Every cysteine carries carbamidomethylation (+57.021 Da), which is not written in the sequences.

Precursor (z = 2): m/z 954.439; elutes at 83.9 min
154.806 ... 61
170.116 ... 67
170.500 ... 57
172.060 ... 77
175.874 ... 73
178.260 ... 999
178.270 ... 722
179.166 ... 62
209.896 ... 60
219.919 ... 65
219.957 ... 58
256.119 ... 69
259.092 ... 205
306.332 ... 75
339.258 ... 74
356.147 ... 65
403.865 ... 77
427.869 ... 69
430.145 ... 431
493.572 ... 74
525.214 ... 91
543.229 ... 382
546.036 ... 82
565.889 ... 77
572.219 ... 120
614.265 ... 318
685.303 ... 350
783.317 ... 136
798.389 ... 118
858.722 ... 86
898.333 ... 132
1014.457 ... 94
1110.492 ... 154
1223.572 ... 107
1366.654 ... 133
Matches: {"[+27.9949]-GWDQGLLGM[+15.9949]CEGEKRK": "uncertain, 40%"}
Observed mass: 1906.863 Da
Marked peaks:
mz,ion
572.219,b5
685.303,b6
798.389,b7

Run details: Conditions of this sample: organism: Papio (baboon). Digestion was done with trypsin. The mass spectrometer used was Orbitrap Fusion Lumos, with HCD as the fragmentation method.